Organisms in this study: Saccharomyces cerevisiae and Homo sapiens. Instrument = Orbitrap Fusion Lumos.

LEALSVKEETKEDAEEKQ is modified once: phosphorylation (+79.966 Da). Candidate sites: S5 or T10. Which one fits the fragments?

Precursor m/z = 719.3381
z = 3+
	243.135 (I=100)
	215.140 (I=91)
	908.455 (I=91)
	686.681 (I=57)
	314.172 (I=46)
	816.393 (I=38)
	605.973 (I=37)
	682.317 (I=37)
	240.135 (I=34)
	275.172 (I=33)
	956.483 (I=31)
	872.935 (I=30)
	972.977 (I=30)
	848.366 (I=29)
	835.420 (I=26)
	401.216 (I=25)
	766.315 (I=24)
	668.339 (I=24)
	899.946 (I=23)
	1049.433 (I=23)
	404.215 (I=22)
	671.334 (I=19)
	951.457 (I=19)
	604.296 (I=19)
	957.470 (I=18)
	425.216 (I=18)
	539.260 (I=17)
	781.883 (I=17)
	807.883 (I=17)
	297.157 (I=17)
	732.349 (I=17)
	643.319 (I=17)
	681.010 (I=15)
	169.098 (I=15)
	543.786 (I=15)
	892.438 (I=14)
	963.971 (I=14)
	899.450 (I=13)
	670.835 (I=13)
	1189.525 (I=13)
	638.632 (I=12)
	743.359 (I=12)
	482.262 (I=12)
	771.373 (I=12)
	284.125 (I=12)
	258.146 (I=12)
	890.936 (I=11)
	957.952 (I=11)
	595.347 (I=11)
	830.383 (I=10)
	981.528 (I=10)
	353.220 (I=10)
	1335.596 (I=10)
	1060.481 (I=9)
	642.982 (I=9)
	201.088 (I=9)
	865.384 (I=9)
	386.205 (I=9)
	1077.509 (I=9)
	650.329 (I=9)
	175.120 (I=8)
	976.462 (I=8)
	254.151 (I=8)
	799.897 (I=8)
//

Position of the modification: S5. Written out: LEALS[+79.9663]VKEETKEDAEEKQ. The fragment evidence, y9++ at 539.260, y12++ at 732.349 and y13++ at 781.883, agrees with S5 but not with T10.

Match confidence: 99%
Peak annotations:
ion	m/z
b2	243.135
a2	215.140
y16-H3PO4++	908.455
prec-H3PO4+++	686.681
b3	314.172
y14-H3PO4++	816.393
y2	275.172
b17-H3PO4++	956.483
y15-H3PO4++	872.935
y17-H3PO4++	972.977
y7	848.366
y3	404.215
y5	604.296
y9++	539.260
y13++	781.883
y12++	732.349
b16-H3PO4++	892.438
y10-NH3	1189.525
y16+++	638.632
y2-NH3	258.146
b6-H3PO4	595.347
b9-H3PO4	981.528
y11	1335.596
y9-NH3	1060.481
internal EA	201.088
y14++	865.384
y3-H2O	386.205
y9	1077.509
y8	976.462